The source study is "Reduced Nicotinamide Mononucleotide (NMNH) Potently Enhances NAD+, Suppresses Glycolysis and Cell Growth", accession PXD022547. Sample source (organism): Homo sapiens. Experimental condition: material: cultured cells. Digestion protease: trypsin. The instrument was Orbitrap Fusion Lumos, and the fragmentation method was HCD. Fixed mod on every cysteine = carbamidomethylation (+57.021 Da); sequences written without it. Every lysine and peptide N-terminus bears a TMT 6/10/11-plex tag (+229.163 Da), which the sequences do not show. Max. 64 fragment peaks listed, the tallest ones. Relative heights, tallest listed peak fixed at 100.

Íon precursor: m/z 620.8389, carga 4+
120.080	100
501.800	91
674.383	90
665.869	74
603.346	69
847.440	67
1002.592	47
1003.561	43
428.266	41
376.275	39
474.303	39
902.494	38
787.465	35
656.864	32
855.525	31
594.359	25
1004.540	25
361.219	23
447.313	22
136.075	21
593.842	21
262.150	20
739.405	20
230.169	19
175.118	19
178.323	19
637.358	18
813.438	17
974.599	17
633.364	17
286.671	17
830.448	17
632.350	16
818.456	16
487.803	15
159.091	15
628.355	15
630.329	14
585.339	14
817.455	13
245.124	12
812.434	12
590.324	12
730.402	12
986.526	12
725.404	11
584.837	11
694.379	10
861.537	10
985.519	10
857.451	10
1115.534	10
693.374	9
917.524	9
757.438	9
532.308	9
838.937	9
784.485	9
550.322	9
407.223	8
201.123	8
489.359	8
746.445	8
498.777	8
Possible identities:
* RADVLAFPSSGFTDLAEIVSR - 99%
Calculated mass: 2479.3274 Da; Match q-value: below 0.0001; Observed mass: 2479.326 Da; Order taken from the database: R1-D3, V4-L5
Fragment assignments:
immonium F 120.080
b7^2+ 501.800
y6 674.383
b11^2+ 665.869
y5 603.346
b14^2+ 847.440
b7 1002.592
b6^2+ 428.266
y4 474.303
y8 902.494
y7 787.465
b11-H2O^2+ 656.864
b6 855.525
y3 361.219
b9^2+ 593.842
y2 262.150
b12^2+ 739.405
whole tag 230.169
y1 175.118
b10^2+ 637.358
a7 974.599
b3^2+ 286.671
b10-H2O^2+ 628.355
y5-H2O 585.339
y2-NH3 245.124
b12-H2O^2+ 730.402
b9-H2O^2+ 584.837
b5 784.485
b8^2+ 550.322